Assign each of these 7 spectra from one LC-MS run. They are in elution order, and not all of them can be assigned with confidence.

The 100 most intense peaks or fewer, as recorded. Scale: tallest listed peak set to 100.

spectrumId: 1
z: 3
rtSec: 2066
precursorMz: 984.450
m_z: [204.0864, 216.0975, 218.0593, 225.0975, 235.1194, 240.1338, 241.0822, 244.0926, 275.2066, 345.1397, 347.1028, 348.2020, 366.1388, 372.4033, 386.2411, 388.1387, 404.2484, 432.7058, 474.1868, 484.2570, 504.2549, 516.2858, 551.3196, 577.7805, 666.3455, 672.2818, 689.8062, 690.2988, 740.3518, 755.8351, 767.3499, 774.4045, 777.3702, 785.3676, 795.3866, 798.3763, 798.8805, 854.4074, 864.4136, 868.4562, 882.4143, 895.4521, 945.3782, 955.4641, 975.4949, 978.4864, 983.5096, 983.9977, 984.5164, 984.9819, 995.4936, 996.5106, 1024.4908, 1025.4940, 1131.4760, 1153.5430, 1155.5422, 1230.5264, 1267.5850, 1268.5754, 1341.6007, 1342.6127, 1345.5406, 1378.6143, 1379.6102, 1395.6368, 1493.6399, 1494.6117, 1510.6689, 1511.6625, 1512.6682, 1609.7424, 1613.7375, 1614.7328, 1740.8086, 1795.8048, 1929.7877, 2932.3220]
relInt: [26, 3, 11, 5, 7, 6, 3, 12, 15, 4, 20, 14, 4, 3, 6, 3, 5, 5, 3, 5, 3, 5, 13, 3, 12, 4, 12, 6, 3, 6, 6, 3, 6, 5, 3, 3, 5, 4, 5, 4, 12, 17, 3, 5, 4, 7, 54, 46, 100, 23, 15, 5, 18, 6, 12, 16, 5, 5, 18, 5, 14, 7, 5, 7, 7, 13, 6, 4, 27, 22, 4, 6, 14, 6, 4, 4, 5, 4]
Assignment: LPHSVTC[+57.0215]SLC[+57.0215]GEVDQNEETQDFEKK as its M+1 isotope
Confidence in the match: confident
Could also be: none found
Modifications: carbamidomethylation on C7 and carbamidomethylation on C10 | Matched intensity: 49% | Protein: Lysine-specific demethylase 2A (KDM2A, Q9Y2K7)
Fragment annotation:
216.0975  internal DQ-CO
218.0593  internal C[+57.0215]G
225.0975  internal HS
235.1194  internal PH
244.0926  internal DQ
275.2066  y2
345.1397  internal TQD
347.1028  internal C[+57.0215]GE
348.2020  b3
386.2411  y3-H2O
404.2484  y3
432.7058  b8-H2O++
474.1868  internal NEET
516.2858  b5-H2O
551.3196  y4
666.3455  y5
689.8062  y11-NH3++
755.8351  y12++
777.3702  b7-H2O
795.3866  b7
864.4136  b8-H2O
882.4143  b8
895.4521  y7
995.4936  b9
1024.4908  y8
1025.4940  y8 13C
1153.5430  y9
1155.5422  b10
1267.5850  y10
1341.6007  b12
1342.6127  b12 13C
1378.6143  y11-NH3
1379.6102  y11-NH3 13C
1395.6368  y11
1493.6399  y12-NH3
1510.6689  y12
1511.6625  y12 13C
1512.6682  y12 13C2
1609.7424  y13
1795.8048  y15

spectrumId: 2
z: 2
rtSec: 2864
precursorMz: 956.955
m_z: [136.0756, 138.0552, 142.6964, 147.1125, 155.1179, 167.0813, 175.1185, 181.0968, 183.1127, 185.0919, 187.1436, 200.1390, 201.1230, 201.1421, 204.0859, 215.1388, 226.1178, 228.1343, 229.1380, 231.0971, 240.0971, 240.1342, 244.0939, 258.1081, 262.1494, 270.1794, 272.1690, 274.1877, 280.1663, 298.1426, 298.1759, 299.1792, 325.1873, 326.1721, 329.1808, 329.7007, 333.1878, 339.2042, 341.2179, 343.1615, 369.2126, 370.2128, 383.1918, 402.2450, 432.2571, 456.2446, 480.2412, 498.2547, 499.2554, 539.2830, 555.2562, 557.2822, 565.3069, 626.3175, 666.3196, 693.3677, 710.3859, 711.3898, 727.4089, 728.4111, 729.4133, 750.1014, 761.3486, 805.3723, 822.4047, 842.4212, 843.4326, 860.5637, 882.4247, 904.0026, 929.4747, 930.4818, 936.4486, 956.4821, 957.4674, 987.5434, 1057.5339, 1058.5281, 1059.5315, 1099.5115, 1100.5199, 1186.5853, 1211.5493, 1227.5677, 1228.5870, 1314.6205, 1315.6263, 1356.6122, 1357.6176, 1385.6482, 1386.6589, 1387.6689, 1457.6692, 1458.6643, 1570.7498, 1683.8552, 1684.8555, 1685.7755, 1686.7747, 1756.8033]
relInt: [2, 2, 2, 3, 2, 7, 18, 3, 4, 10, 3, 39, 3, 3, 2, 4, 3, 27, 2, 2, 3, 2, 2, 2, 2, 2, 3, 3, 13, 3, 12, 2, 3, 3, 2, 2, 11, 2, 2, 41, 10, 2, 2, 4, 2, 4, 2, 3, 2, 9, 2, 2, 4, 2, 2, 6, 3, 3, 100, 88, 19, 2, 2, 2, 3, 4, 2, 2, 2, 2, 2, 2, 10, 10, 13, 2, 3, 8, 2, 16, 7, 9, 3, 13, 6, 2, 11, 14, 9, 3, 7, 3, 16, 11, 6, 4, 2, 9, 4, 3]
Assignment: [+57.0215]-VADLTEQYNEQYGAVR
Confidence in the match: fairly confident
Could also be: none found
Modifications: carbamidomethylation on the N-terminus | Matched intensity: 40% | Protein: RNA-binding protein 4 (RBM4, Q9BWF3)
Fragment annotation:
136.0756  Y immonium
175.1185  y1
187.1436  internal LT-CO
200.1390  a2
201.1421  a2 13C
215.1388  internal LT
228.1343  b2
229.1380  b2 13C
231.0971  internal TE
240.0971  internal EQ-H2O
244.0939  internal NE
258.1081  internal EQ
274.1877  y2
343.1615  b3
402.2450  y4
456.2446  b4
539.2830  b5-H2O
557.2822  b5
565.3069  y5
693.3677  y6
805.3723  y7-NH3
822.4047  y7
936.4486  y8
1099.5115  y9
1100.5199  y9 13C
1227.5677  y10
1356.6122  y11
1357.6176  y11 13C
1457.6692  y12
1458.6643  y12 13C
1570.7498  y13
1685.7755  y14
1686.7747  y14 13C
1756.8033  y15

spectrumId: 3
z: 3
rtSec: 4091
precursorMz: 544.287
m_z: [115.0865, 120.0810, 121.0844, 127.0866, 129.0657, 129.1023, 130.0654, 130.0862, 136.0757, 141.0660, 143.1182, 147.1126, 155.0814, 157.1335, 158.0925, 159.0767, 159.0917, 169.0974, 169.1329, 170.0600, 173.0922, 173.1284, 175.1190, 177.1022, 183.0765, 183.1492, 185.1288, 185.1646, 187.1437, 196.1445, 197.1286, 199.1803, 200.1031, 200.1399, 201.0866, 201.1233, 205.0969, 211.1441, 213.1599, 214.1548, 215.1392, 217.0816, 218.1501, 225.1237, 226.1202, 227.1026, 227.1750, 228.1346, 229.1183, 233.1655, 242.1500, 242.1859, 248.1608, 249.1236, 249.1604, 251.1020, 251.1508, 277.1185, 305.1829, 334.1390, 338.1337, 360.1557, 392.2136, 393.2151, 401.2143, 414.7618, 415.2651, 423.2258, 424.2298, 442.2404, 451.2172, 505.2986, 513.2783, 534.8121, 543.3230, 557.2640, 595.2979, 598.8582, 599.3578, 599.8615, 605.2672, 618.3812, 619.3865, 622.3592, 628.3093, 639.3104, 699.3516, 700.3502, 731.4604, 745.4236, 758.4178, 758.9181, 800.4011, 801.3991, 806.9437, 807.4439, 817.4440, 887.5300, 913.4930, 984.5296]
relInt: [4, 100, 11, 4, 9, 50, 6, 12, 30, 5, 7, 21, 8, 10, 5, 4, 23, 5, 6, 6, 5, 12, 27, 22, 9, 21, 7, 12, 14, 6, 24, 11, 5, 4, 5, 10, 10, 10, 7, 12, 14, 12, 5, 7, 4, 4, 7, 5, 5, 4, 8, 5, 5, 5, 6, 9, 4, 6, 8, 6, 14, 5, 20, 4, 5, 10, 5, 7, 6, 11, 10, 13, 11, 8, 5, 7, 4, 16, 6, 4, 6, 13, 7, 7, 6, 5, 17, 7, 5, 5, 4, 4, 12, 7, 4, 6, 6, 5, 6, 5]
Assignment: QLGFEAALTWAHSAK as its M+1 isotope
Confidence in the match: confident
Could also be: none found
Modifications: none | Matched intensity: 37% | Protein: Lysyl oxidase homolog 4 (LOXL4, Q96JB6)
Fragment annotation:
120.0810  F immonium
121.0844  F immonium 13C
129.1023  y1-H2O
130.0862  y1-NH3
147.1126  y1
159.0917  W immonium
200.1399  y2-H2O
201.1233  y2-NH3
214.1548  a2
218.1501  y2
225.1237  b2-NH3
242.1500  b2
305.1829  y3
334.1390  internal GFE
424.2298  y4-H2O
442.2404  y4
513.2783  y5
557.2640  b5-H2O
628.3093  b6-H2O
699.3516  y6
700.3502  y6 13C
800.4011  y7
801.3991  y7 13C
913.4930  y8
984.5296  y9

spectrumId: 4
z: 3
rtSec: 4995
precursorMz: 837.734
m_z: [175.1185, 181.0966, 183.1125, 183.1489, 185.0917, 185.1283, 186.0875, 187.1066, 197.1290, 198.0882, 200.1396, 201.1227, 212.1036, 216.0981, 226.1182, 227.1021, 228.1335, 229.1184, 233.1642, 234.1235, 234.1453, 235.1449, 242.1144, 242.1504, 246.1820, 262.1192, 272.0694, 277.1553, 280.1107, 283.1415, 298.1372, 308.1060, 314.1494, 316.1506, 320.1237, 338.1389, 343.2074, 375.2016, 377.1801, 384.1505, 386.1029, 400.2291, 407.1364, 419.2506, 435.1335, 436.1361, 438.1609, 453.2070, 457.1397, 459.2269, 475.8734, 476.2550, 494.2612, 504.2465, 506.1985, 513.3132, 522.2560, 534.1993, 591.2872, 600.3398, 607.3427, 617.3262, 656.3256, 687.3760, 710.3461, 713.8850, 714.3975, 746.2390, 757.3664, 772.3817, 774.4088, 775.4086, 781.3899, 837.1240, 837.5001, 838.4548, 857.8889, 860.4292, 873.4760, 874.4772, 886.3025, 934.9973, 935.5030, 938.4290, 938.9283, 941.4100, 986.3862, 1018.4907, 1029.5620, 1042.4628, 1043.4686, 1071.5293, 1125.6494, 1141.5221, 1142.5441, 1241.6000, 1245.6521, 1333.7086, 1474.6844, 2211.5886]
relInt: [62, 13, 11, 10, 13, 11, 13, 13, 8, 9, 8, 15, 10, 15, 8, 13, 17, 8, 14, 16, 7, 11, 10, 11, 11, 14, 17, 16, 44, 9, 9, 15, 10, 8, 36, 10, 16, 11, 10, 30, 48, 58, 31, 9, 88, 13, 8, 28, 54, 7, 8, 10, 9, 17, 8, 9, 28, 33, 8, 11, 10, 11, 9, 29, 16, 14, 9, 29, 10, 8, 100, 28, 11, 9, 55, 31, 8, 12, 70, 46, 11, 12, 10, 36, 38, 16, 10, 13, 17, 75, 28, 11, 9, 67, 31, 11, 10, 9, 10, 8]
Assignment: SSYLALPGGGDC[+57.0215]SDTGVVSSSLGPAR as its M+1 isotope
Confidence in the match: confident
Could also be: none found
Modifications: carbamidomethylation on C12 | Matched intensity: 35% | Protein: Protein FAM83C (FAM83C, Q9BQN1)
Fragment annotation:
175.1185  y1
212.1036  internal PGG
226.1182  internal GPA
320.1237  b3-H2O
338.1389  b3
343.2074  y3
384.1505  internal PGGGD
400.2291  y4
494.2612  a5
504.2465  b5-H2O
513.3132  y5
522.2560  b5
600.3398  y6
617.3262  b6-H2O
687.3760  y7
774.4088  y8
775.4086  y8 13C
873.4760  y9
874.4772  y9 13C
938.4290  y20++
938.9283  y20++ 13C
1018.4907  b11
1029.5620  y11
1245.6521  y13
1474.6844  y15-H2O

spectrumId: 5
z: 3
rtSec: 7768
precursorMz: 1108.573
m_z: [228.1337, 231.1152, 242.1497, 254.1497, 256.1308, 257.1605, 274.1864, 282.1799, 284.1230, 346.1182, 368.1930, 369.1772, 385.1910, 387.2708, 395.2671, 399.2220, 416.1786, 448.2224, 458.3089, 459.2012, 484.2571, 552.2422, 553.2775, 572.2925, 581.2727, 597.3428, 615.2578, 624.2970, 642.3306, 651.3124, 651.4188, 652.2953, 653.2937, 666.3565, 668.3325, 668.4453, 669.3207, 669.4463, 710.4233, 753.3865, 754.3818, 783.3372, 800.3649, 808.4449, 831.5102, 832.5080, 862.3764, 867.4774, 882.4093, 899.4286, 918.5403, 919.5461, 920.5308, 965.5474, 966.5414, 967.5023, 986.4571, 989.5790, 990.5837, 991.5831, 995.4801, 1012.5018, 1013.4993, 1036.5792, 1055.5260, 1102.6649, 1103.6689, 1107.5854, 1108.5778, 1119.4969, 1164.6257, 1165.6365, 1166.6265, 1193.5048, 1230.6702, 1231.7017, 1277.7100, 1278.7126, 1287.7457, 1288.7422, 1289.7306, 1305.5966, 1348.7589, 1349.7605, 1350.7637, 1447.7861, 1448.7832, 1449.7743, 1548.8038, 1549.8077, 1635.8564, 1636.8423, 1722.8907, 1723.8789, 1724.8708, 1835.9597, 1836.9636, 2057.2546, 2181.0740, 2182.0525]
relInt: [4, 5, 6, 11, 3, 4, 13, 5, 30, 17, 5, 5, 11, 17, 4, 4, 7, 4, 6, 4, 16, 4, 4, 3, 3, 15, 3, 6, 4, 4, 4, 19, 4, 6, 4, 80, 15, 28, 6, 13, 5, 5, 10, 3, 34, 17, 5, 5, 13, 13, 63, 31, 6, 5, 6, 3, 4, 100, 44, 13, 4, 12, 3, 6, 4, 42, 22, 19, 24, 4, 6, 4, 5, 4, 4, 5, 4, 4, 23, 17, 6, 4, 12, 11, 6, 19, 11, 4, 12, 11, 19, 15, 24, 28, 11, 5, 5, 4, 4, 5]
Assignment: DSVNPGVM[+15.9949]VLLGC[+57.0215]GALSSTC[+57.0215]GQLASYPLALVR as its M+2 isotope
Confidence in the match: fairly confident
Could also be: none found
Modifications: oxidation on M8, carbamidomethylation on C13 and carbamidomethylation on C20 | Matched intensity: 66% | Protein: Mitochondrial adenyl nucleotide antiporter SLC25A24 (SLC25A24, Q6NUK1)
Fragment annotation:
242.1497  internal QL
254.1497  internal PGV
257.1605  y2-NH3
274.1864  y2
282.1799  internal PLA
284.1230  b3-H2O
346.1182  internal C[+57.0215]GQ
368.1930  internal VNPG
387.2708  y3
395.2671  internal PLAL
416.1786  b4
458.3089  y4
459.2012  internal C[+57.0215]GQL
552.2422  b6-H2O
651.3124  b7-H2O
651.4188  y6-NH3
652.2953  b7-NH3
653.2937  b7-NH3 13C
668.4453  y6
669.3207  b7
669.4463  y6 13C
831.5102  y7
832.5080  y7 13C
918.5403  y8
919.5461  y8 13C
989.5790  y9
990.5837  y9 13C
991.5831  y9 13C2
1102.6649  y10
1103.6689  y10 13C
1287.7457  y12
1288.7422  y12 13C
1447.7861  y13
1448.7832  y13 13C
1449.7743  y13 13C2
1548.8038  y14
1549.8077  y14 13C
1635.8564  y15
1722.8907  y16
1835.9597  y17
1836.9636  y17 13C
2181.0740  y21

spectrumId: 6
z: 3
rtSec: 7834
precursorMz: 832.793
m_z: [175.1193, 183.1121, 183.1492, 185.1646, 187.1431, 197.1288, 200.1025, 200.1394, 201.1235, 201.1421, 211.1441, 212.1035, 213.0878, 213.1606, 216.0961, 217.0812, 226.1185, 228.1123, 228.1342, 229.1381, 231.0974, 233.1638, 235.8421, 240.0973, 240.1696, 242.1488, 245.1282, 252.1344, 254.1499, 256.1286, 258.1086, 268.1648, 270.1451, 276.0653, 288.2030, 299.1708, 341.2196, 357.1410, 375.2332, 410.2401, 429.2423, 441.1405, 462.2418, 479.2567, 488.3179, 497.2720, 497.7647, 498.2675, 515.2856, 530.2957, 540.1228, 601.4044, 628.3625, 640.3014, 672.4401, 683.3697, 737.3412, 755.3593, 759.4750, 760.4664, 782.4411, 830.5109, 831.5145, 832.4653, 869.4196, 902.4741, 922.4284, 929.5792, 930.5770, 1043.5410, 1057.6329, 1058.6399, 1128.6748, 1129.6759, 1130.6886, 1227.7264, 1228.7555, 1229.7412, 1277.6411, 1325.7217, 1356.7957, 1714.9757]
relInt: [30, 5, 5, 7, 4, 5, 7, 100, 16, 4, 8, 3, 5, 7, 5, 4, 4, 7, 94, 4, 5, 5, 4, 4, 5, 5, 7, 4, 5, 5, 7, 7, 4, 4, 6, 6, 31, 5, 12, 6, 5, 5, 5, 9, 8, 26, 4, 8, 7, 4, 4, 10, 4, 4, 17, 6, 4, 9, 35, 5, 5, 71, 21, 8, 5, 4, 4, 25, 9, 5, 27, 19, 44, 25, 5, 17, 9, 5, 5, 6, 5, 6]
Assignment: [+57.0215]-AVLSSPAVTEQEVAQVASAILSLR
Confidence in the match: leaning
Could also be: none found
Fragment annotation:
175.1193  y1
183.1121  internal LS-H2O
185.1646  internal VL-CO
200.1025  internal AQ
200.1394  a2
201.1235  internal LS
201.1421  a2 13C
213.0878  internal TE-H2O
213.1606  internal VL
228.1342  b2
229.1381  b2 13C
231.0974  internal TE
240.0973  internal EQ-H2O
256.1286  internal SPA
258.1086  internal EQ
268.1648  internal PAV
288.2030  y2
299.1708  internal VAQ
341.2196  b3
375.2332  y3
410.2401  b4-H2O
488.3179  y4
497.2720  b5-H2O
515.2856  b5
601.4044  y5
672.4401  y6
683.3697  b7
759.4750  y7
782.4411  b8
830.5109  y8
831.5145  y8 13C
929.5792  y9
930.5770  y9 13C
1057.6329  y10
1058.6399  y10 13C
1128.6748  y11
1129.6759  y11 13C
1130.6886  y11 13C2
1356.7957  y13

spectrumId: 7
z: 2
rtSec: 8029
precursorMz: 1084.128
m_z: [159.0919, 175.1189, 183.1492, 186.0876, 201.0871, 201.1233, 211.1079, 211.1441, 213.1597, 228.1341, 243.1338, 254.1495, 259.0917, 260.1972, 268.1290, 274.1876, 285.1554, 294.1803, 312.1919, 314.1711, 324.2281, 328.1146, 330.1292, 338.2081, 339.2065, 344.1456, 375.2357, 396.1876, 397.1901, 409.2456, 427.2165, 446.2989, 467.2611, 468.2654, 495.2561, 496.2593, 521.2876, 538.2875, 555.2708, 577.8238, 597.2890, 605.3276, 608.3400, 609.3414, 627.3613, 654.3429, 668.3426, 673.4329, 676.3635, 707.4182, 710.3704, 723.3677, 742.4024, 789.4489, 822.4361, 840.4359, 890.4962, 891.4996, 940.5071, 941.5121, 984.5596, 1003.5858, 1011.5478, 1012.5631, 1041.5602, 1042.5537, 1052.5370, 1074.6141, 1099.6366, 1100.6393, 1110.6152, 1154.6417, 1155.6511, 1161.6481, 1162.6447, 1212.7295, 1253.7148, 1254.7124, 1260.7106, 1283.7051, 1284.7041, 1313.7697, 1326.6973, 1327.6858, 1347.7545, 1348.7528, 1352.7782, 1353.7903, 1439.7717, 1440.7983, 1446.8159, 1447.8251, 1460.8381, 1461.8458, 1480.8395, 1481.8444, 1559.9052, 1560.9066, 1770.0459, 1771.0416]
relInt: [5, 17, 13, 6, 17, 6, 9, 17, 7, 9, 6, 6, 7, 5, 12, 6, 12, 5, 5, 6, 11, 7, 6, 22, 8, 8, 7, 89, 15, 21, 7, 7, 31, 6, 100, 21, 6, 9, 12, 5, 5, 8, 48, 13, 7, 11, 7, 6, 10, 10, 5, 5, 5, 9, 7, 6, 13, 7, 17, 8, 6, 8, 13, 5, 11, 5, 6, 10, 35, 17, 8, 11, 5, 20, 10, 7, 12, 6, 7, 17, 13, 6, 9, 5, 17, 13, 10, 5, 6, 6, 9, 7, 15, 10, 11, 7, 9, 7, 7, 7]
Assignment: LNGQ[-17.0265]VLVFTLPLTDQVSVIK
Confidence in the match: leaning
Could also be: LN[-17.0265]GQVLVFTLPLTDQVSVIK [doubtful]
Too few site-determining ions to place the modification firmly.
Fragment annotation, taking the likeliest candidate:
211.1079  b2-NH3
228.1341  b2
260.1972  y2
268.1290  b3-NH3
285.1554  b3
294.1803  internal TLP-H2O
312.1919  internal TLP
324.2281  internal LPL
396.1876  b4
397.1901  b4 13C
427.2165  internal PLTD
446.2989  y4
467.2611  a5
468.2654  a5 13C
495.2561  b5
496.2593  b5 13C
608.3400  b6
609.3414  b6 13C
654.3429  internal PLTDQV
673.4329  y6
707.4182  b7
1099.6366  y10
1100.6393  y10 13C
1212.7295  y11
1313.7697  y12
1460.8381  y13
1461.8458  y13 13C
1559.9052  y14
1560.9066  y14 13C

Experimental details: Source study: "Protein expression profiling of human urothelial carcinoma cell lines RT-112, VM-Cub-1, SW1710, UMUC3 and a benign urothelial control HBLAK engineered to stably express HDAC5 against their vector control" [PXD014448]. The analysed material came from Homo sapiens. The study examines how stable lentiviral overexpression of HDAC5 changes the proteome of four urothelial carcinoma cell lines (RT112, VM-Cub-1, SW1710, UM-UC-3), each compared with its vector-only control. A benign immortalized urothelial cell line (HBLAK) with vector only was included as a non-cancerous reference. The protease here was trypsin. Acquisition: HCD on Q Exactive.